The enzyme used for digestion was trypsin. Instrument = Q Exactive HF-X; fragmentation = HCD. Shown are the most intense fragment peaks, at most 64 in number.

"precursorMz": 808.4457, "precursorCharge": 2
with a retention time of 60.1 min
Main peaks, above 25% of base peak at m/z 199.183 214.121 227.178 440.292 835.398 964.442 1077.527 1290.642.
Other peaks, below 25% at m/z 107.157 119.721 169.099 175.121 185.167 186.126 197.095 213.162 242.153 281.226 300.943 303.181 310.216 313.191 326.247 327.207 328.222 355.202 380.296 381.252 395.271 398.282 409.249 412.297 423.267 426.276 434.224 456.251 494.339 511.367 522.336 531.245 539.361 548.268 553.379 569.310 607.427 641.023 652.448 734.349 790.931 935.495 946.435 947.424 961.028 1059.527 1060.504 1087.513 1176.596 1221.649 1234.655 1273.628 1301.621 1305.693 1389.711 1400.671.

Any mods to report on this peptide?
Negative.

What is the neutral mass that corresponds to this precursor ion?
Take the m/z, subtract 1.00728, multiply what remains by 2, and you get 1614.877 Da.

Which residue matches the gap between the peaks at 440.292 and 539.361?
Delta = 99.069; match: valine (V) (residue mass 99.068).

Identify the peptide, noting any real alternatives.
LLVNVIETWNMQR
Conf.: 99%

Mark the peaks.
- 1077.527: y8
- 227.178: b2
- 964.442: y7
- 199.183: a2
- 1290.642: y10
- 214.121: int VN
- 835.398: y6
- 440.292: b4
- 1176.596: y9
- 313.191: int VNV
- 327.207: int LVN
- 539.361: b5
- 734.349: y5
- 1389.711: y11
- 426.276: int LVNV
- 548.268: y4
- 326.247: b3
- 186.126: int VN-CO
- 522.336: b5-NH3
- 175.121: y1
- 423.267: b4-NH3
- 511.367: a5
- 434.224: y3
- 303.181: y2
- 213.162: int LV
- 946.435: y7-H2O
- 1060.504: y8-NH3
- 185.167: int LV-CO
- 412.297: a4
- 947.424: y7-NH3
- 652.448: b6
- 456.251: int NVIE
- 531.245: y4-NH3

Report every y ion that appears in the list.
y1, y2, y3, y4, y5, y6, y7, y8, y9, y10 and y11.